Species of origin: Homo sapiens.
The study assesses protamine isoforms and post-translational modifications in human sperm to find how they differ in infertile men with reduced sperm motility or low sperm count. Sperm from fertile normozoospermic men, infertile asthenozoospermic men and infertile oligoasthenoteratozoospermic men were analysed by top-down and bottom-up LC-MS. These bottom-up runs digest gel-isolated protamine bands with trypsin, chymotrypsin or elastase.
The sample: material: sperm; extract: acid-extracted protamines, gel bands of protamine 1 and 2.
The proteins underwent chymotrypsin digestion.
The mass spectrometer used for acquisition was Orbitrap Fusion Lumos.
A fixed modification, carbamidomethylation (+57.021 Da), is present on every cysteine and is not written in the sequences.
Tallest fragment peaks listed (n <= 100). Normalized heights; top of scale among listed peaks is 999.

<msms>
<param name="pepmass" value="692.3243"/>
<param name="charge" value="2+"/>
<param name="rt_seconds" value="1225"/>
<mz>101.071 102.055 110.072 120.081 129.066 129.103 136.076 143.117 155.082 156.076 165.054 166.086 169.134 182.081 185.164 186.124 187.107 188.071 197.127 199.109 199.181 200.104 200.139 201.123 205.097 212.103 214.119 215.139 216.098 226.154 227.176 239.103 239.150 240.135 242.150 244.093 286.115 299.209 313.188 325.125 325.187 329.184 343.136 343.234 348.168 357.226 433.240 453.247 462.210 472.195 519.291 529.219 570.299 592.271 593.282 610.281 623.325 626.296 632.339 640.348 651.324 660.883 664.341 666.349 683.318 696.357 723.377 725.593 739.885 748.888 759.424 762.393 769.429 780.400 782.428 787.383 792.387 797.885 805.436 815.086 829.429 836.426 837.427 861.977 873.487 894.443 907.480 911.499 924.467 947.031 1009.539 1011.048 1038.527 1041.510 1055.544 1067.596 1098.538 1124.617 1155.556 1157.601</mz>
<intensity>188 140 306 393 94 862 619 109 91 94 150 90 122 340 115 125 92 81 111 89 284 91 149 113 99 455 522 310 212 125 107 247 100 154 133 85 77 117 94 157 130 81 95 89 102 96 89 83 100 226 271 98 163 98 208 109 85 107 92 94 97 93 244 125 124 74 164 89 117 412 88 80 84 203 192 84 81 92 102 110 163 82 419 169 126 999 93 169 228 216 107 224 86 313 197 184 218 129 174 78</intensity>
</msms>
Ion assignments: y(5) (519.291); y(6) +F (666.349); y(7) +G (723.377); y(8) +G (780.400); y(9) +G (837.427); y(10) +G (894.443); y(11) +F (1041.510); y(12) +G (1098.538); y(13) +G (1155.556); b(5) (286.115); b(6) +G (343.136); y(2)-H2O (201.123); y(3)-H2O (357.226); y(8)-H2O (762.393); y(15)-H2O++ (626.296); b(6)-H2O (325.125); b(7)-H2O (472.195); b(8)-H2O (529.219); p-H2O++ (683.318); immonium F (120.081)
Top candidate: GGGGGGFGGGGFGSRSL
Certainty: confident, 99%
Modifications: none | Precursor error: +1.0 ppm | Share of listed intensity explained: 26% | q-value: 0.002 | Organism: Homo sapiens | Observed mass: 1382.634 Da | Termini: one end was not made by the enzyme